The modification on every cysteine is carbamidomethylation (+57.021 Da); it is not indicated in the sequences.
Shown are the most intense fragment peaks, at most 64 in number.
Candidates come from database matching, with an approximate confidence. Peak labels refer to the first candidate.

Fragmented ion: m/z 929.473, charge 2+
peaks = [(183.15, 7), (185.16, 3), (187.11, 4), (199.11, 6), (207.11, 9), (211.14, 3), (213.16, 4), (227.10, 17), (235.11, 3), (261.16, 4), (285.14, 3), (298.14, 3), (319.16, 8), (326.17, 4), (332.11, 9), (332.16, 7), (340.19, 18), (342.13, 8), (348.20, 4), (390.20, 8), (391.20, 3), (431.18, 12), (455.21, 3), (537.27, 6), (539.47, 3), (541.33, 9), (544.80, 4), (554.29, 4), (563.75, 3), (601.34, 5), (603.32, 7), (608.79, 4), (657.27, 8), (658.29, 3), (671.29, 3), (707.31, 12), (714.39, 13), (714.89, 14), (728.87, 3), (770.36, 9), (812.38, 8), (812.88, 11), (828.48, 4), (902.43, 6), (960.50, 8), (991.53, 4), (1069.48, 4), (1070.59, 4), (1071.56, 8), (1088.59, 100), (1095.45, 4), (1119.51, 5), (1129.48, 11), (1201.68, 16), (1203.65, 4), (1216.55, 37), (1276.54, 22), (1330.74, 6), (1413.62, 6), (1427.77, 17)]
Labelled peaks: y5 541.33; y7 +MR 828.48; y8 +Y 991.53; y9 +P 1088.59; y9 2+ 544.80; y10 +L 1201.68; y10 2+ 601.34; y12 +PE 1427.77; y12 2+ 714.39; b2 +VS 187.11; b4 +ED 431.18; b6 +PE 657.27; b7 +L 770.36; y9-H2O 1070.59; y9-NH3 1071.56; b3-H2O 298.14; int LP-CO 183.15; int PE-CO 199.11; int LP 211.14; int PE 227.10; int SED 332.11; int PEL 340.19; int EDP 342.13; int DPEL 455.21; y12 2+ isotope 714.89
Candidate sequences:
1) VSEDPELPYMRPPLSK, high, 99%
Molecular formula: C83H132N20O26S; Calculated mass: 1856.9342 Da; Intensity explained: 56%; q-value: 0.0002; Source protein: Apoptosis-inducing factor 1, mitochondrial (AIFM1, O95831); Position in protein: 162-177; Organism: Homo sapiens; Precursor neutral mass: 1856.931 Da; Specificity: one end was not made by the enzyme; Order not shown by the fragments: V1-S2, E3-D4, P5-E6, M10-R11, P12-K16

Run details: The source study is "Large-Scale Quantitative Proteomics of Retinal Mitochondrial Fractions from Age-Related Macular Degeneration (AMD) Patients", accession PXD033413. Taxon: Homo sapiens. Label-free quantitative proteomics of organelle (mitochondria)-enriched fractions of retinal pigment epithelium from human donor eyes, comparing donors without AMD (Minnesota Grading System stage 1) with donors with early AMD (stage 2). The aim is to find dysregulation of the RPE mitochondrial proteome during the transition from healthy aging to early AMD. Recorded for this sample: material: retinal pigment epithelium, organelle-enriched fraction; clinical group: early AMD (Minnesota Grading System stage 2). Digestion was done with trypsin. These spectra were measured on Orbitrap Fusion Lumos.